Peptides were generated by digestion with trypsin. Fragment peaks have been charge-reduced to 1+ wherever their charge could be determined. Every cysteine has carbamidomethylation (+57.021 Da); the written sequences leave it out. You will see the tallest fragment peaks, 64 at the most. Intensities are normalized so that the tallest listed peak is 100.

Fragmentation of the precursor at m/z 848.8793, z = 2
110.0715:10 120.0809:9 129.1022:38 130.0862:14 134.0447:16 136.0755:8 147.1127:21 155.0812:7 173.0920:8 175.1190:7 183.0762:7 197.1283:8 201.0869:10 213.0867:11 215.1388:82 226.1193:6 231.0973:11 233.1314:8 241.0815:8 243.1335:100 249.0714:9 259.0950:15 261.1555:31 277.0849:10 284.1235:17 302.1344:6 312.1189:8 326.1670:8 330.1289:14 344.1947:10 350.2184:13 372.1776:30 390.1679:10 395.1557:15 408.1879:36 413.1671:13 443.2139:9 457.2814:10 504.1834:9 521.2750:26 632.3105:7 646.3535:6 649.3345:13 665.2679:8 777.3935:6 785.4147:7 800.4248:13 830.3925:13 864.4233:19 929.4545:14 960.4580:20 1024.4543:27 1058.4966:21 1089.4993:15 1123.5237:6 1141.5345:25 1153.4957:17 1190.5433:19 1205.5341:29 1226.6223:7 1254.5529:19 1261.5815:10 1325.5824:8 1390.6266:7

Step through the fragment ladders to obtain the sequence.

Precursor m/z = 848.8793, charge = 2+, neutral mass = 1695.744 Da.

y ladder, starting at 19.018 for water plus a proton, read from the C-terminus:
y1 147.1127: +128.0949 = K
y2 261.1555: +114.0428 = N
y3 408.1879: +147.0324 = M(+15.99)
y4 521.2750: +113.0871 = L/I
y5 649.3345: +128.0595 = Q
y6 777.3935: +128.0590 = Q
y7 864.4233: +87.0298 = S
y8 1024.4543: +160.0310 = C(+57.02)
y9 1153.4957: +129.0414 = E
y10 1254.5529: +101.0572 = T
y11 1325.5824: +71.0295 = A
MH+ - last y ion: 371.17 = a gap (residues unknown)

The b series goes from the N-terminus, and its starting value is a proton (1.007):
b2 243.1335: +242.1262 = maybe E + L/I, or K + N; order not shown
b3 372.1776: +129.0441 = E
b4 443.2139: +71.0363 = A

From these steps alone: [gap 242.1262]EATECSQQLM(ox)NK. Leu and Ile weigh the same, so both are written L.

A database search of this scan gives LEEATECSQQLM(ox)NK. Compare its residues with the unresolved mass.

LE weighs 242.127, for the gap of 242.1262.
Whole peptide: calculated 1695.744 Da, measured 1695.744.

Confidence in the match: high, 99%
Assignments:
* 147.11 = y1
* 261.16 = y2
* 408.19 = y3
* 521.28 = y4
* 649.33 = y5
* 777.39 = y6
* 864.42 = y7
* 1024.45 = y8
* 1153.50 = y9
* 1254.55 = y10
* 1325.58 = y11
* 243.13 = b2
* 372.18 = b3
* 443.21 = b4
* 129.10 = y1-H2O
* 130.09 = y1-NH3
* 344.19 = y3-CH4SO
* 632.31 = y5-NH3
* 800.42 = y7-CH4SO
* 960.46 = y8-CH4SO
* 1089.50 = y9-CH4SO
* 1190.54 = y10-CH4SO
* 1261.58 = y11-CH4SO
* 1390.63 = y12-CH4SO
* 215.14 = a2
* 155.08 = int. AT-H2O
* 173.09 = int. AT
* 183.08 = int. EA-H2O
* 201.09 = int. EA
* 213.09 = int. TE-H2O
* 231.10 = int. TE
* 284.12 = int. EAT-H2O
* 302.13 = int. EAT
* 312.12 = int. EEA-H2O
* 330.13 = int. EEA
* 504.18 = int. CSQQ